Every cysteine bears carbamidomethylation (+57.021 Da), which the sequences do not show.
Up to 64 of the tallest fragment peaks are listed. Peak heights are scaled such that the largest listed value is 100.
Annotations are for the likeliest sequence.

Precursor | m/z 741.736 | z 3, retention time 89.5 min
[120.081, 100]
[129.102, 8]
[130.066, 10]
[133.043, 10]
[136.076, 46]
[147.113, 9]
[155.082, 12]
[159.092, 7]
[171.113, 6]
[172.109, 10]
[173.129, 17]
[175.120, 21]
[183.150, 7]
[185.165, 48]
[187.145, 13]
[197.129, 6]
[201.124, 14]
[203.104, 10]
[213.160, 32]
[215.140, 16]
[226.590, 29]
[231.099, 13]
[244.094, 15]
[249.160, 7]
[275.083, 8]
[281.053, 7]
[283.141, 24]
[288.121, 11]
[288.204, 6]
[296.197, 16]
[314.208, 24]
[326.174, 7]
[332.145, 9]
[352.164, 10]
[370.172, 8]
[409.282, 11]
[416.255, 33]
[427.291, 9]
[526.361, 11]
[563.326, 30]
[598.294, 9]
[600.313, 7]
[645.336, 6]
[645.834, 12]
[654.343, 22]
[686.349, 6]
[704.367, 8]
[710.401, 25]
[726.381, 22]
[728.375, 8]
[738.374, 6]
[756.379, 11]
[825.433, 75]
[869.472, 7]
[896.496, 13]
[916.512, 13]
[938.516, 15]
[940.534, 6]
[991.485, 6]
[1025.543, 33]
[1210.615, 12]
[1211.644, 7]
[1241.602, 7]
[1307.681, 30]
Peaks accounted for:
F immonium	120.081
int(PG)	155.082
int(VT-CO)	173.129
y1	175.120
a2	185.165
int(TL-CO)	187.145
int(TL-H2O)	197.129
int(VT)	201.124
b2	213.160
int(TL)	215.140
int(DQ)	244.094
int(PGQ)	283.141
y2	288.204
b3-H2O	296.197
b3	314.208
int(FFG)	352.164
int(PGQS)	370.172
b4-H2O	409.282
b4	427.291
b5	526.361
y5	563.326
y12-H2O²⁺	645.336
y12-NH3²⁺	645.834
y12²⁺	654.343
y6	710.401
y7	825.433
b8	916.512
y8	938.516
y9	1025.543
y11	1210.615
y12	1307.681
Candidate sequences:
1. IVTLVDQFPGQSIDFFGALR	firm
Intensity explained: 65%
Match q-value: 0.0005
Termini: one end was not made by the enzyme
Residues the ladder does not order: I1-V2, D6-F8, G10-Q11, F16-A18

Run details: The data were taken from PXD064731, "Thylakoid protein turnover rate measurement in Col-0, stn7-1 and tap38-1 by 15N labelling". Origin (species): Arabidopsis thaliana. Thylakoid proteins reduced (TCEP), alkylated (iodoacetamide), trypsin in-solution digest, C18 desalting; nano-LC (Ultimate 3000, PepMap C18) on Orbitrap Exploris 240 with a long acetonitrile gradient; 15N metabolic labelling for turnover. Experimental condition: strain: Col-0; genotype: wild type; treatment: 15N metabolic labelling. Peptides were generated by digestion with trypsin. How were the spectra acquired? On Orbitrap Exploris 240, using HCD.